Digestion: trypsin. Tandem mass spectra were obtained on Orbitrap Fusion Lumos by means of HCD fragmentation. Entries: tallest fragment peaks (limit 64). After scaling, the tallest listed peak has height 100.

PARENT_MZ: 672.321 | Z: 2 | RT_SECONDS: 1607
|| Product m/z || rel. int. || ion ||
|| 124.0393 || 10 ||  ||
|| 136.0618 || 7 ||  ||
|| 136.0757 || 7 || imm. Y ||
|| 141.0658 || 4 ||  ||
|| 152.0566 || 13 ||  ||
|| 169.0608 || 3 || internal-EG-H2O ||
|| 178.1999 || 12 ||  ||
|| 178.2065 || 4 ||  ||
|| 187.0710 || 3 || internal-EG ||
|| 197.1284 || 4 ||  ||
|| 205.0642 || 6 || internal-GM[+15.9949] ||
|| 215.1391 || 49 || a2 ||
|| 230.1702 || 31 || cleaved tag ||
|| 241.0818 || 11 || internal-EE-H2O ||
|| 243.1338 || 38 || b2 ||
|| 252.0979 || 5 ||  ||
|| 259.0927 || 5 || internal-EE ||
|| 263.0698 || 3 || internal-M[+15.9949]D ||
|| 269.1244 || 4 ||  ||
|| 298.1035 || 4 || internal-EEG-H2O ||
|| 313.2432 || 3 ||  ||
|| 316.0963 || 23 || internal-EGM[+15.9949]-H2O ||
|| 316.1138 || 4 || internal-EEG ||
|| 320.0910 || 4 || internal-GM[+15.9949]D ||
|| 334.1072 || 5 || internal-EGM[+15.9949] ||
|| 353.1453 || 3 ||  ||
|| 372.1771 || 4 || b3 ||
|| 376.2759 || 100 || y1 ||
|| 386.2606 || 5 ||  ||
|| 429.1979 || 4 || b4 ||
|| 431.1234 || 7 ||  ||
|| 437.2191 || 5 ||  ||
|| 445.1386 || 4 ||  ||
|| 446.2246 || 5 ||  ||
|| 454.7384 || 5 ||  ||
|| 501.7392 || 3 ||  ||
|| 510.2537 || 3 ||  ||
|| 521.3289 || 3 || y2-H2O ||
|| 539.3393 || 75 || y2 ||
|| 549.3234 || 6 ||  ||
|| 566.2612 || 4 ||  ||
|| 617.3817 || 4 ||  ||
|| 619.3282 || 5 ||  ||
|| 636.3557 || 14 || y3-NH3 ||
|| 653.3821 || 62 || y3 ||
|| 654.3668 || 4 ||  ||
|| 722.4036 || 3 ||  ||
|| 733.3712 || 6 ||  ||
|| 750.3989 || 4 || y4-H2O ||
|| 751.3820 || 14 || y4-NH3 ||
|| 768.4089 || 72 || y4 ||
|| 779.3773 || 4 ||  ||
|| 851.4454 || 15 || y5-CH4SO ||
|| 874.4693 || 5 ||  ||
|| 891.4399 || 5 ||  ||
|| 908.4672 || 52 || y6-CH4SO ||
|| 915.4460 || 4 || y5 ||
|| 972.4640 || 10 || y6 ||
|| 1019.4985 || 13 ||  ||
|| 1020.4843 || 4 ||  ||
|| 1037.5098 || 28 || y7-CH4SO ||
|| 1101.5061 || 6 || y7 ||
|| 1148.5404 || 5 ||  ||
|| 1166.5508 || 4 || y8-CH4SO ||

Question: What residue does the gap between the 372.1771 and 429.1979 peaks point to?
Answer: Observed difference: 57.0208. Matching residue: glycine (G). Residue mass: 57.0215.

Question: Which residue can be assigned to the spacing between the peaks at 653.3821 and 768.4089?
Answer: The spacing of 115.0268 matches aspartate (D), whose residue mass is 115.0269.

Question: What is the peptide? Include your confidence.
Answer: {"LEEGM[+15.9949]DNYK[+229.1629]": "near certain"}

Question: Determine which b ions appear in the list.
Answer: b2, b3 and b4.

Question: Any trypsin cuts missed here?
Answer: It has none.

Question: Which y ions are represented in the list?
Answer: y1, y2, y3, y4, y5, y6 and y7.

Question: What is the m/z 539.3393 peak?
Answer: The peak at m/z 539.3393 is the ion y2, which here means the last 2 residues (YK), charge 1+.